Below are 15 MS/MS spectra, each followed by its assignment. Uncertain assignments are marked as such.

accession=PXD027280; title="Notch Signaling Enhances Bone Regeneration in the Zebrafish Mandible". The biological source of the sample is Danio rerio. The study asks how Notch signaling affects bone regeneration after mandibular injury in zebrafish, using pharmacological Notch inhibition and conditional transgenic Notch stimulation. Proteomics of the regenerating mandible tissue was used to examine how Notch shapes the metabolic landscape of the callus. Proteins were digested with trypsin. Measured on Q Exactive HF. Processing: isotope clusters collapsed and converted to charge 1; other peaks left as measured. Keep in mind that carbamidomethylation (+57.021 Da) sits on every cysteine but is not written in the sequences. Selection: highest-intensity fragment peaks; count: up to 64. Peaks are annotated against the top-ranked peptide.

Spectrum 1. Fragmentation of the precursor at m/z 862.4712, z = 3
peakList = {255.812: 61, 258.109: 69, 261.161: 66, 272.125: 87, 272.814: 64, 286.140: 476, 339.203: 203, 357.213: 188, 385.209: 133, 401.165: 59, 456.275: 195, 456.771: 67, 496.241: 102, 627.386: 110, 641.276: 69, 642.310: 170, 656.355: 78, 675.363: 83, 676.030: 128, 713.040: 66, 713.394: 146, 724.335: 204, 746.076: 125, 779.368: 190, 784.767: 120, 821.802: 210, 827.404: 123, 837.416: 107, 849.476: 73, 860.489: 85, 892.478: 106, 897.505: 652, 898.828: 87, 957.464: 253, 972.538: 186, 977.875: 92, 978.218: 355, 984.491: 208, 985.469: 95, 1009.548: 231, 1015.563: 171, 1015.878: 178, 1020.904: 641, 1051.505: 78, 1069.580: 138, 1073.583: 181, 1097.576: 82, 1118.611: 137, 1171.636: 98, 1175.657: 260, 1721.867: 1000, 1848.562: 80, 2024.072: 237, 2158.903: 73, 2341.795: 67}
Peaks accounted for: 972.538 = y18++ | 286.140 = b3 | 385.209 = b4 | 642.310 = b7 | 984.491 = b10 | 1097.576 = b11 | 357.213 = a4 | 1069.580 = a11
Proposed peptides:
1. GVEVAEGDKVLIDKSALDASNLLTK (confidence 60%)
Neutral mass: 2584.392 Da

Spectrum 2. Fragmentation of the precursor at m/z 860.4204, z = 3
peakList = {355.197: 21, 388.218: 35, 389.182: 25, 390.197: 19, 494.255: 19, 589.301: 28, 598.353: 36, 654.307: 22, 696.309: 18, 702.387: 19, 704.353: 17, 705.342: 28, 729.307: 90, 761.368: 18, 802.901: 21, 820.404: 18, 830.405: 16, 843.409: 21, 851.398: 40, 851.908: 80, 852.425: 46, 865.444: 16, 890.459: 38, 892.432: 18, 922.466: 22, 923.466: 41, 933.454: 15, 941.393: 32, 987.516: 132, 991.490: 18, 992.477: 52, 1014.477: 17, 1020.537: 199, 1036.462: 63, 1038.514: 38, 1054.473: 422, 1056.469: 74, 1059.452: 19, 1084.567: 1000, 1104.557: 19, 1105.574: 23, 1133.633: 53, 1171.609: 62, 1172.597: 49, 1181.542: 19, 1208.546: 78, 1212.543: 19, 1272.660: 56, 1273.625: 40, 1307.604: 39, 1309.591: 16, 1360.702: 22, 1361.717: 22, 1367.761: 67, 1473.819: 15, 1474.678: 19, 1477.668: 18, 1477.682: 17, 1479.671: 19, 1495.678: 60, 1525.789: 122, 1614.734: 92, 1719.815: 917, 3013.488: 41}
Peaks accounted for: 390.197 = y3 | 704.353 = y6 | 890.459 = y8 | 987.516 = y9 | 494.255 = y9++ | 1084.567 = y10 | 1171.609 = y11 | 1272.660 = y12 | 1525.789 = y15 | 729.307 = b6 | 941.393 = b8 | 1054.473 = b9 | 1208.546 = b11 | 1307.604 = b12 | 1495.678 = b14 | 1036.462 = b9-H2O | 1477.682 = b14-H2O | 355.197 = internal-PGVT
Proposed peptides:
1. TPPCCLPDIPGVTSPPSVTVNNEK (confidence 90%)
Precursor error: -0.5 ppm; Bonds covered: 11 of 23; Protein match: Eukaryotic translation initiation factor 4E-binding protein 1 (eif4ebp1, Q6PFS8); Neutral mass: 2578.239 Da; Residues whose order the peaks leave open: T1-L6, P7-D8, P10-G11, S17-V18, T19-N21, N22-K24

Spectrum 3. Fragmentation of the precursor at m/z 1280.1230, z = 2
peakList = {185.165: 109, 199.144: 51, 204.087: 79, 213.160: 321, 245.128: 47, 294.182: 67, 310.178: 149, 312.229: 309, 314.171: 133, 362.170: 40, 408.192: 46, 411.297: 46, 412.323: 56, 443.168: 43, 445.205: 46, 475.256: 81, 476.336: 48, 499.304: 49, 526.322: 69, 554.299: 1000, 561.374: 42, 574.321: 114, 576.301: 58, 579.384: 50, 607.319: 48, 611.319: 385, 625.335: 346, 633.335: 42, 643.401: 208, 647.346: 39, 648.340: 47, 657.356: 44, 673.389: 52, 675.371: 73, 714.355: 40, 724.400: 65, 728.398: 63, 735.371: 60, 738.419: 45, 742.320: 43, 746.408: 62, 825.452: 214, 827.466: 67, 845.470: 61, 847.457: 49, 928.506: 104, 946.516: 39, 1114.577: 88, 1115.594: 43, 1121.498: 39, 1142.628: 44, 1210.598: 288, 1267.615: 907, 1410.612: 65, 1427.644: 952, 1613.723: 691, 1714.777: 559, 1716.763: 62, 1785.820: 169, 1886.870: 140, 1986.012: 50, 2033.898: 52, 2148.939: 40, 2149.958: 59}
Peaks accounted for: 310.178 = y2 | 554.299 = y4 | 625.335 = y5 | 738.419 = y6 | 825.452 = y7 | 1210.598 = y10 | 1267.615 = y11 | 1427.644 = y12 | 1613.723 = y13 | 1714.777 = y14 | 1785.820 = y15 | 1886.870 = y16 | 2033.898 = y17 | 2148.939 = y18 | 213.160 = b2 | 312.229 = b3 | 411.297 = b4 | 526.322 = b5 | 673.389 = b6 | 845.470 = b8 | 946.516 = b9 | 1410.612 = y12-NH3 | 827.466 = b8-H2O | 928.506 = b9-H2O | 185.165 = a2 | 199.144 = internal-VV | 245.128 = internal-PF | 314.171 = internal-VVD | 362.170 = internal-VDF | 408.192 = internal-PFY | 2149.958 = y18 iso1
Proposed peptides:
1. LVVVDFTATWCGPCQSIAPFYK (confidence 55%)
2. LVVVDFTATWCGPCQTIGPYFK (confidence 45%)
Neutral mass: 2558.231 Da

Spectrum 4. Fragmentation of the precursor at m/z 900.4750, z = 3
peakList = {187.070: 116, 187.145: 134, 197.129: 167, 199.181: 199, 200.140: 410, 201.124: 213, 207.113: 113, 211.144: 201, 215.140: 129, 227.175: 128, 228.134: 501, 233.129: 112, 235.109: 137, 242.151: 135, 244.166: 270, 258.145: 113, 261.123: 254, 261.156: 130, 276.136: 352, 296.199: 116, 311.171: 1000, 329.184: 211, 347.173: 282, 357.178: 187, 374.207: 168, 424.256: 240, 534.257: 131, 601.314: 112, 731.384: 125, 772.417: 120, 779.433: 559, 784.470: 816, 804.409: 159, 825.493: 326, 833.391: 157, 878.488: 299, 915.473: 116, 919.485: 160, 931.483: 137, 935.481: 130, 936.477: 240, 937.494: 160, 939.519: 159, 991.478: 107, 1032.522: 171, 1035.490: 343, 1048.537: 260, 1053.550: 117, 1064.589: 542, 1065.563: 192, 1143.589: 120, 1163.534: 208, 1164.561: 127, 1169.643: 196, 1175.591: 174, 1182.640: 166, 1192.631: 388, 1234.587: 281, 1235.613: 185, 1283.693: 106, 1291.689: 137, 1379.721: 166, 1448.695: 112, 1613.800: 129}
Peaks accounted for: 779.433 = y6 | 878.488 = y7 | 1064.589 = y8 | 1192.631 = y9 | 1291.689 = y10 | 228.134 = b2 | 329.184 = b3 | 258.145 = y2-H2O | 1175.591 = y9-NH3 | 311.171 = b3-H2O | 424.256 = b4-H2O | 200.140 = a2 | 374.207 = internal-LPY
Proposed peptides:
1. NLTLPYISGQSFSVQWVYNILEK (confidence 90%)
Precursor error: +0.9 ppm; Bonds covered: 7 of 22; Protein match: m7GpppX diphosphatase (dcps, A0A8M1PGD6); Neutral mass: 2698.403 Da; Residues whose order the peaks leave open: N1-L2, L4-S13, Y18-K23

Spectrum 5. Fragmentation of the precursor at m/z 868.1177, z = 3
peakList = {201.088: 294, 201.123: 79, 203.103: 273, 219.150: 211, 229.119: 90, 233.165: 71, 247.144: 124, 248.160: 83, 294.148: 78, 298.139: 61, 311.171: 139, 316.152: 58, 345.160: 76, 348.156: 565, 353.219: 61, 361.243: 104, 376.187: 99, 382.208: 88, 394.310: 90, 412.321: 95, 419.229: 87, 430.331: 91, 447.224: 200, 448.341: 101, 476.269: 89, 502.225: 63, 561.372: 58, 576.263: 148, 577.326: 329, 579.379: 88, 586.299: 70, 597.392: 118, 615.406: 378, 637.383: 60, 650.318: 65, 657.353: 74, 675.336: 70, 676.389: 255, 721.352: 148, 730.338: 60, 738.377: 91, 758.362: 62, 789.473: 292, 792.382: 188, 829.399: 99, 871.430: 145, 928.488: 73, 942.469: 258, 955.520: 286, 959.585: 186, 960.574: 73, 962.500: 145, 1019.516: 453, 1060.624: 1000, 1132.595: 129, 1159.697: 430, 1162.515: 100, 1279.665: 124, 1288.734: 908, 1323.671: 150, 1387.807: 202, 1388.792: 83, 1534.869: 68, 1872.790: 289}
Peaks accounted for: 294.148 = y2 | 650.318 = y5 | 721.352 = y6 | 792.382 = y7 | 962.500 = y9 | 1019.516 = y10 | 1132.595 = y11 | 1279.665 = y12 | 345.160 = b3 | 586.299 = b6 | 871.430 = b9 | 942.469 = b10 | 1323.671 = b14 | 376.187 = y3-NH3 | 657.353 = y6-CH4SO | 955.520 = y10-CH4SO
Proposed peptides:
1. LACVAAGDLAPVNAFIGGLAAQEVM(ox)K (confidence 99%)
Precursor error: +0.7 ppm; Bonds covered: 12 of 25; Protein match: E1 ubiquitin-activating enzyme (uba1, A0A8M2B975); Neutral mass: 2601.331 Da; Residues whose order the peaks leave open: L1-C3, V4-A6, G7-L9, P11-A14, G18-L19, Q22-V24, M25-K26

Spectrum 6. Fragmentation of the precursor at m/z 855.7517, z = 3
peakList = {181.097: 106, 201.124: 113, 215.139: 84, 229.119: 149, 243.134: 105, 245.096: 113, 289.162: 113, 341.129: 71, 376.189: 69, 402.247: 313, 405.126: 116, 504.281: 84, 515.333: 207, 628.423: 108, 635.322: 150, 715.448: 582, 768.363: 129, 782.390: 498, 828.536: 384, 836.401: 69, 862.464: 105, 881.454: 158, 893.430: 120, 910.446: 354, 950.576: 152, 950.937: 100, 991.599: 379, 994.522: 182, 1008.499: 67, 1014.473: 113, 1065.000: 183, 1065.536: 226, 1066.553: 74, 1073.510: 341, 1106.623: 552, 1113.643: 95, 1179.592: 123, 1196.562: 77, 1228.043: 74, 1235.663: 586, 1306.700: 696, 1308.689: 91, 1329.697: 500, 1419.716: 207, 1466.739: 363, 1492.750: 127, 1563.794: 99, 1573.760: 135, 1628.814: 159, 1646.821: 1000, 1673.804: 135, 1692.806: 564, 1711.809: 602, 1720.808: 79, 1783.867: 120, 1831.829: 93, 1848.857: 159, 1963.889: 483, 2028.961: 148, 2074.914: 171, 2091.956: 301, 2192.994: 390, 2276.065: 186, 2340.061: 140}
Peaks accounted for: 504.281 = y4 | 635.322 = y5 | 782.390 = y6 | 910.446 = y7 | 1073.510 = y8 | 243.134 = b2 | 1492.750 = b14 | 1783.867 = b16 | 893.430 = y7-NH3 | 215.139 = a2
Proposed peptides:
1. IEAPPHIFSISDNAYQFMLTDR (confidence 90%)
Precursor error: -1.4 ppm; Bonds covered: 6 of 21; Neutral mass: 2564.233 Da; Residues whose order the peaks leave open: I1-E2, A3-A14, L19-R22

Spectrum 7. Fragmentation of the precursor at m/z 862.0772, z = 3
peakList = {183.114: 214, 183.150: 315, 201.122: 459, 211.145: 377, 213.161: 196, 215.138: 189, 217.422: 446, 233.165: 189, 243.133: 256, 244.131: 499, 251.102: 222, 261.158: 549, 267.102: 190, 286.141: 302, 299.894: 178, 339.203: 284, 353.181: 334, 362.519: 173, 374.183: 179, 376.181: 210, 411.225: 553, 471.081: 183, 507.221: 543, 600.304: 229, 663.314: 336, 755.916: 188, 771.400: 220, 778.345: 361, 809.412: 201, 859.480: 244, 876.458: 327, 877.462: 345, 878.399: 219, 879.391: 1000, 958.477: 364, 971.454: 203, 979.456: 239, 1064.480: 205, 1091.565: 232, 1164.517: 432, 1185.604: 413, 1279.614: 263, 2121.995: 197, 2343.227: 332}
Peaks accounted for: 261.158 = y2 | 376.181 = y3 | 507.221 = y4 | 663.314 = y6 | 778.345 = y7 | 879.391 = y8 | 1164.517 = y11 | 244.131 = y2-NH3 | 286.141 = internal-GEV
Proposed peptides:
1. YGIPDSLTILSEMGEVTDGVMDNK (confidence 90%)
Precursor error: +0.5 ppm; Bonds covered: 7 of 23; Protein match: PAT complex subunit CCDC47 (ccdc47, Q66I12); Neutral mass: 2583.210 Da; Residues whose order the peaks leave open: Y1-M13, G14-V16, G19-V20, N23-K24

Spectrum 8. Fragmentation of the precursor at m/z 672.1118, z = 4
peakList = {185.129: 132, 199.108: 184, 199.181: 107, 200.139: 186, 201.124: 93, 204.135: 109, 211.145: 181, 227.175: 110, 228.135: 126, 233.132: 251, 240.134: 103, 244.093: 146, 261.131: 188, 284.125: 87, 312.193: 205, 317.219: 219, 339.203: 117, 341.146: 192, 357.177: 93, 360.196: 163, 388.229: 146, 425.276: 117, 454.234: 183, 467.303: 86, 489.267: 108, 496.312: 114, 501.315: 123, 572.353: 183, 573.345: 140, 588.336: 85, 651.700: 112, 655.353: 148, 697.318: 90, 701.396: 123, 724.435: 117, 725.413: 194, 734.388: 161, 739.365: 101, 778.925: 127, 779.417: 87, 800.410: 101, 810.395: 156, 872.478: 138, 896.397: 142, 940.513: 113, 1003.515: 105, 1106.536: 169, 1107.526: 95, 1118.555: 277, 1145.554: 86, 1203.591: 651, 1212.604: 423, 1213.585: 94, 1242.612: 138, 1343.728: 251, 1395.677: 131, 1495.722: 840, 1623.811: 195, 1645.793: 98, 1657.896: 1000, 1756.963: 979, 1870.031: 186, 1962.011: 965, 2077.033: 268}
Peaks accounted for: 204.135 = y2 | 317.219 = y3 | 489.267 = y5 | 588.336 = y6 | 1212.604 = y11 | 1495.722 = y14 | 1623.811 = y15 | 1962.011 = y18 | 2077.033 = y19 | 199.108 = b2 | 312.193 = b3 | 425.276 = b4 | 496.312 = b5 | 739.365 = y14-H2O++ | 284.125 = internal-PGE | 339.203 = internal-PLQ | 341.146 = internal-PEN | 454.234 = internal-DPLQ
Proposed peptides:
1. TPILAIDPLQKPGEPENFHVGDIGK (confidence 99%)
Precursor error: +0.3 ppm; Bonds covered: 13 of 24; Protein match: Titin isoform X1 (ttn.2, A0AC58GHF7); Neutral mass: 2684.418 Da; Residues whose order the peaks leave open: T1-P2, P8-Q10, P12-E14, P15-H19, G21-D22, G24-K25

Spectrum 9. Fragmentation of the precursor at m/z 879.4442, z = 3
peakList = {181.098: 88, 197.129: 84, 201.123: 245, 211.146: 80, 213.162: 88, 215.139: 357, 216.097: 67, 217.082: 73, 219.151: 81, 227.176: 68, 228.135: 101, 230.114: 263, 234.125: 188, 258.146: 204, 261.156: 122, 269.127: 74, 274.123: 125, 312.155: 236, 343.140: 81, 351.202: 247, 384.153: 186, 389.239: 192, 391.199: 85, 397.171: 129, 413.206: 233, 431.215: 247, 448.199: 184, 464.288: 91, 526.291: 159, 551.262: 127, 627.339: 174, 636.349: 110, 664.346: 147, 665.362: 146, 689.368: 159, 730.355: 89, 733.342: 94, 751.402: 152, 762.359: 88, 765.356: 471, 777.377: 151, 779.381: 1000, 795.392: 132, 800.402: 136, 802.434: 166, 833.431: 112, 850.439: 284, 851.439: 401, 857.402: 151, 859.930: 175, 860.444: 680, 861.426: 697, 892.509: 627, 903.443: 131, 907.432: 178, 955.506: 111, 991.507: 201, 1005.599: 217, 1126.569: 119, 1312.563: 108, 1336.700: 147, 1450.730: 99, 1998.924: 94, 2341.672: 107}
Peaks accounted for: 389.239 = y3 | 892.509 = y7 | 1005.599 = y8 | 1450.730 = y13 | 859.930 = y16++ | 903.443 = y17++ | 217.082 = b2 | 431.215 = b4 | 258.146 = y2-H2O | 312.155 = b3-H2O | 413.206 = b4-H2O | 526.291 = b5-H2O | 627.339 = b6-H2O | 384.153 = internal-PGND | 391.199 = internal-INY
Proposed peptides:
1. DTLTLTWSPGNDGGSEIINYIIEK (confidence 90%)
Precursor error: +3.4 ppm; Bonds covered: 8 of 23; Protein match: Titin isoform X1 (ttn.2, A0AC58GHF7); Neutral mass: 2635.311 Da; Residues whose order the peaks leave open: D1-T2, L3-T4, L5-W7, P9-N11, D12-E16, I18-I21, I22-K24

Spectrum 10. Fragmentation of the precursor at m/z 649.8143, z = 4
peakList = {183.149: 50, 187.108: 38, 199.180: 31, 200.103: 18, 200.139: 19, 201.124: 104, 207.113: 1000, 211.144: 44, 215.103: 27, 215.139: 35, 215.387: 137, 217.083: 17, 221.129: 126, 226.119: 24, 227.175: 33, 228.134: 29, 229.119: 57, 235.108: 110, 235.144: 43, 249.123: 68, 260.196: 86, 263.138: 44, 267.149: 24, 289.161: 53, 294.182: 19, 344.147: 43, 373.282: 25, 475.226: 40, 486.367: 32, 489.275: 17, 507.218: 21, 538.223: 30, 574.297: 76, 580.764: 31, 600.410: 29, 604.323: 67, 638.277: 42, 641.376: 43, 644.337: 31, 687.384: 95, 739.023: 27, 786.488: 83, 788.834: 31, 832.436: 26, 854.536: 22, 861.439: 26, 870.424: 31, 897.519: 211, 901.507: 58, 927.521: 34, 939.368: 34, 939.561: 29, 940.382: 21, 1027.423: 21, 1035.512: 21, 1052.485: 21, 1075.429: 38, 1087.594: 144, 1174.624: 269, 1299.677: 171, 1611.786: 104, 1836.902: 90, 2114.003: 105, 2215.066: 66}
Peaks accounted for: 260.196 = y2 | 373.282 = y3 | 486.367 = y4 | 600.410 = y5 | 786.488 = y6 | 901.507 = y7 | 1087.594 = y8 | 1174.624 = y9 | 2114.003 = y17 | 2215.066 = y18 | 739.023 = y18+++ | 235.108 = b2 | 939.368 = b8-NH3 | 207.113 = a2 | 199.180 = internal-LL-CO | 200.139 = internal-NL-CO | 201.124 = internal-LS | 217.083 = internal-TD | 221.129 = internal-FT-CO | 227.175 = internal-LL | 228.134 = internal-NL | 249.123 = internal-FT
Proposed peptides:
1. SFFTDDDKTDHLSWDWNLLIK (confidence 99%)
Precursor error: -0.0 ppm; Bonds covered: 11 of 20; Protein match: Rho GDP dissociation inhibitor (GDI) gamma (arhgdig, Q7SZQ6); Neutral mass: 2595.228 Da; Residues whose order the peaks leave open: S1-F2, D5-L12, I20-K21

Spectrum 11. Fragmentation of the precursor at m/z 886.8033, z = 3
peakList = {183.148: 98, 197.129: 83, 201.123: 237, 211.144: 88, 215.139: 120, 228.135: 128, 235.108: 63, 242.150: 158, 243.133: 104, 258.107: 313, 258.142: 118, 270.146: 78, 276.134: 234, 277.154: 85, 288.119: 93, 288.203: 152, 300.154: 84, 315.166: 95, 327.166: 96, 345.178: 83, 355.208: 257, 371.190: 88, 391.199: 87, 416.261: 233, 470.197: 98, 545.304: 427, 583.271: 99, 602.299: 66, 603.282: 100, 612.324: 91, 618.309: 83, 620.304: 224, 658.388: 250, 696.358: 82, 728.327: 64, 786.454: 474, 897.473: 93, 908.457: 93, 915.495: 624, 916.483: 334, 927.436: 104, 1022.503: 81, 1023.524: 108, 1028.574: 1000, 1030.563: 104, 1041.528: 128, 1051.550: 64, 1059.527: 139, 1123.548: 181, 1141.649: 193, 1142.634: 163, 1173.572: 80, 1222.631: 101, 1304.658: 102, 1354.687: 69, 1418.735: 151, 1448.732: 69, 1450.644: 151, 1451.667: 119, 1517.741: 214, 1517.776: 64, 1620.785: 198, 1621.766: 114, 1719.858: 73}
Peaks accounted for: 288.203 = y2 | 416.261 = y3 | 545.304 = y4 | 658.388 = y5 | 786.454 = y6 | 915.495 = y7 | 1028.574 = y8 | 1141.649 = y9 | 201.123 = b2 | 258.142 = b3 | 345.178 = b4 | 927.436 = b9 | 1354.687 = b13 | 1517.741 = b14 | 897.473 = y7-H2O | 327.166 = b4-H2O | 1022.503 = b10-H2O | 1123.548 = b11-H2O | 1222.631 = b12-H2O | 197.129 = internal-LT-H2O | 215.139 = internal-LT | 242.150 = internal-QI | 243.133 = internal-EI | 258.107 = internal-EQ | 277.154 = internal-YL | 315.166 = internal-TVN | 371.190 = internal-LEQ | 391.199 = internal-NYL | 583.271 = internal-PENEI | 696.358 = internal-PENEIL
Proposed peptides:
1. TVGSPENEILTVNYLLEQIEQIR (confidence 99%)
Precursor error: -1.2 ppm; Bonds covered: 13 of 22; Protein match: Endoplasmic reticulum metallopeptidase 1 (ermp1, A0AC58IBV2); Neutral mass: 2657.388 Da; Residues whose order the peaks leave open: T1-V2, P5-I9, L10-N13, I22-R23

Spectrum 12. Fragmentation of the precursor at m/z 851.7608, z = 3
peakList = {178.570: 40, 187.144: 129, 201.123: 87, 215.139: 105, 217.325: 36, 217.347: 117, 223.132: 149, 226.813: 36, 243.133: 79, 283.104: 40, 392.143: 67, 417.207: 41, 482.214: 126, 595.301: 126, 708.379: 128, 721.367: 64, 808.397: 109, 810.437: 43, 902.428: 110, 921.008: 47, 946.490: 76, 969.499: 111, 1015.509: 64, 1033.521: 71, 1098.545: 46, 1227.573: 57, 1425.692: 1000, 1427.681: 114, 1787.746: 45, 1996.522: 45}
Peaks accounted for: 482.214 = y3 | 595.301 = y4 | 708.379 = y5 | 969.499 = y7 | 1098.545 = y8 | 1227.573 = y9 | 1425.692 = y11 | 243.133 = b2 | 902.428 = b8 | 1015.509 = b9 | 215.139 = a2
Proposed peptides:
1. IEMSELAQILPTEENFLLCFR (confidence 99%)
Precursor error: -1.9 ppm; Bonds covered: 10 of 20; Neutral mass: 2552.261 Da; Residues whose order the peaks leave open: I1-E2, M3-Q8, P11-T12, N15-F16, C19-R21

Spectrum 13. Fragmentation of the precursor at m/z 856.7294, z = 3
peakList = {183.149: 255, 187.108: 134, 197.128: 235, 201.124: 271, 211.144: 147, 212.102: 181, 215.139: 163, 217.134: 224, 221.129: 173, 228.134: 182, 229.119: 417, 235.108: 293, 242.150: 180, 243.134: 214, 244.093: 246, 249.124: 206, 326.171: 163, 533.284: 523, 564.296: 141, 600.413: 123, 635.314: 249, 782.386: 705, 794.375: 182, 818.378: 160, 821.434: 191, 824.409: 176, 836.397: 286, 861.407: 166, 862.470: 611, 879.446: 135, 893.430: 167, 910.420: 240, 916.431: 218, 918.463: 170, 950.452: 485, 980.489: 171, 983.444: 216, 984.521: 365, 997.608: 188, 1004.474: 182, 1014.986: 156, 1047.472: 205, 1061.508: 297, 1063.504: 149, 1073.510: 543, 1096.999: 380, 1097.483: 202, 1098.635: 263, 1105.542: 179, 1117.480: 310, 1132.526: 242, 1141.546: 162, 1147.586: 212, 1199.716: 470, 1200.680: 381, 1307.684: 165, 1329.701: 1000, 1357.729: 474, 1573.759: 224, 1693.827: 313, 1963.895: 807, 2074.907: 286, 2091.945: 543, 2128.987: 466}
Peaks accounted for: 1329.701 = y10 | 1573.759 = y12 | 1963.895 = y15 | 2091.945 = y16 | 1096.999 = y17++ | 229.119 = b2 | 916.431 = y14-NH3++ | 2074.907 = y16-NH3 | 2128.987 = y17-CH4SO | 201.124 = a2
Proposed peptides:
1. LDFTQDQM(ox)EDYREAFLLFDR (confidence 90%)
Precursor error: +1.0 ppm; Bonds covered: 6 of 19; Protein match: Myosin, light chain 1, alkali; skeletal, fast (myl1, Q6P0G6); Neutral mass: 2567.166 Da; Residues whose order the peaks leave open: L1-D2, D6-M8, E9-D10, Y11-R20

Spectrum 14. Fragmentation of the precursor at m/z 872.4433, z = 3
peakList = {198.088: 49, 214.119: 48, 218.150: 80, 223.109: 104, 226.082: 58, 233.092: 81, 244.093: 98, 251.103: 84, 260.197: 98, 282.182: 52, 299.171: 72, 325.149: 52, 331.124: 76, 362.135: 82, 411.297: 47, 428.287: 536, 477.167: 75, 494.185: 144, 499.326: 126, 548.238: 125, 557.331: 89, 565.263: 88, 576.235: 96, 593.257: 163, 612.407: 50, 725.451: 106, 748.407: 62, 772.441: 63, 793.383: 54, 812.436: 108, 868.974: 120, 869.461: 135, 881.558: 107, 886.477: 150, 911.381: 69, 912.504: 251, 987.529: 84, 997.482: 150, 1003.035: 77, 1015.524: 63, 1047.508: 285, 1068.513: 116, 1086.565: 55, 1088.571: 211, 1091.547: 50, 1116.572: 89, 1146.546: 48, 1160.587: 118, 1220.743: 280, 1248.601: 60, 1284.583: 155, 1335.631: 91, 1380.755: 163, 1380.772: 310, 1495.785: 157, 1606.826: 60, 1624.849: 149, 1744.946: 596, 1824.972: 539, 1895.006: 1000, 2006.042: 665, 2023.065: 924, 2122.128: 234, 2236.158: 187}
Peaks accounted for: 260.197 = y2 | 725.451 = y7 | 881.558 = y8 | 1220.743 = y11 | 1380.772 = y12 | 1495.785 = y13 | 748.407 = y13++ | 812.436 = y14++ | 868.974 = y15++ | 912.504 = y16++ | 1895.006 = y17 | 2023.065 = y18 | 2122.128 = y19 | 2236.158 = y20 | 251.103 = b2 | 494.185 = b4 | 593.257 = b5 | 1606.826 = y14-NH3 | 2006.042 = y18-NH3 | 1003.035 = y18-H2O++ | 233.092 = b2-H2O | 362.135 = b3-H2O | 477.167 = b4-NH3 | 576.235 = b5-NH3 | 223.109 = a2 | 565.263 = a5 | 214.119 = internal-NV | 226.082 = internal-EN-H2O | 244.093 = internal-EN | 299.171 = internal-VQA | 331.124 = internal-SEN
Proposed peptides:
1. YSENVQASLQDCPIERPPSALLK (confidence 99%)
Precursor error: +0.8 ppm; Bonds covered: 14 of 22; Protein match: Laminin alpha 4 (lama4, Q2TJF5); Neutral mass: 2614.308 Da; Residues whose order the peaks leave open: Y1-S2, P13-E15, P17-L21, L22-K23

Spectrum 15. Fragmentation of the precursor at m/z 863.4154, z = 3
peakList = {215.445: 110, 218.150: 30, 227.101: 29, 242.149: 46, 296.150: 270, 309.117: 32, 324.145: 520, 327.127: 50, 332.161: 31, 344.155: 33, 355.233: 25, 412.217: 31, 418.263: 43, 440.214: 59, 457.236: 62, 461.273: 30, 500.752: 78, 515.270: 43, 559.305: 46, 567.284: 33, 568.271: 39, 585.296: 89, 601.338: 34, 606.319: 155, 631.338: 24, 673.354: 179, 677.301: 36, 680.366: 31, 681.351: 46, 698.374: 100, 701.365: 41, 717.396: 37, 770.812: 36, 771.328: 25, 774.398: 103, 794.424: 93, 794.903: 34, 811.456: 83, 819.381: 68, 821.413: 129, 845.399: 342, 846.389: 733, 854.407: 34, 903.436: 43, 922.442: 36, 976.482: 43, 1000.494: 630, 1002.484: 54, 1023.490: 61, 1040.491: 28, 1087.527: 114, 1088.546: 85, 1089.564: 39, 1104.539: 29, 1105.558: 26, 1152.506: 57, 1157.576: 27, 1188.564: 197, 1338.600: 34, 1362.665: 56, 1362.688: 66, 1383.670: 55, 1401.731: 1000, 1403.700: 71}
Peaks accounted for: 218.150 = y2 | 461.273 = y5 | 673.354 = y7 | 774.398 = y8 | 903.436 = y9 | 1000.494 = y10 | 500.752 = y10++ | 1087.527 = y11 | 1188.564 = y12 | 1002.484 = y21++ | 344.155 = b3 | 457.236 = b4 | 585.296 = b5 | 698.374 = b6 | 811.456 = b7 | 327.127 = b3-NH3 | 440.214 = b4-NH3 | 567.284 = b5-H2O | 568.271 = b5-NH3 | 680.366 = b6-H2O | 681.351 = b6-NH3 | 1023.490 = b9-H2O | 355.233 = internal-IQL
Proposed peptides:
1. QSQIQLIDDGGSSATSPETPDSGVAK (confidence 99%)
Precursor error: -0.2 ppm; Bonds covered: 13 of 25; Protein match: Dynactin subunit 1 (dctn1a, Q07DR3); Neutral mass: 2587.224 Da; Residues whose order the peaks leave open: Q1-Q3, D8-A14, P20-D21, S22-V24, A25-K26